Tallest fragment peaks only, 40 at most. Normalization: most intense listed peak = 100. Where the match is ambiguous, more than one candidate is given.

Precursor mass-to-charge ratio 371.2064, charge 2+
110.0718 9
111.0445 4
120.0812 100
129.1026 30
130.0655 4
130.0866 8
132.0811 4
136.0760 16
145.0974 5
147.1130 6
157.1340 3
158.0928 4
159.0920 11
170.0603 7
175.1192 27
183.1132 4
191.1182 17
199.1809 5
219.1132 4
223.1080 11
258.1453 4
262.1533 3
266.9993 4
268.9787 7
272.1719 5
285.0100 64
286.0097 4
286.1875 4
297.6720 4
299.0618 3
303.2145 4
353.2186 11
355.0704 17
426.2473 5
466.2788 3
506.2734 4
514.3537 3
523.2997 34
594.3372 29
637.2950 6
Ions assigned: 110.0718 = imm H; 120.0812 = imm F; 129.1026 = y1-H2O; 130.0866 = y1-NH3; 147.1130 = y1; 191.1182 = a2; 219.1132 = b2; 262.1533 = y5^2; 297.6720 = y6^2; 506.2734 = y5-NH3; 523.2997 = y5; 594.3372 = y6
Likeliest peptide: FAAPAHK
Confidence: 75%
Could also be: something unlisted, 25%
Observed mass: 740.398 Da

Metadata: The sample under study is from Mus musculus. Experimental condition: strain: C57BL/6J; material: isolated lung alveolar type 2 cells; genotype: wild type (WT/CreERT). The peptides result from digestion with trypsin. Fragmentation was carried out by HCD, with Q Exactive HF as the instrument.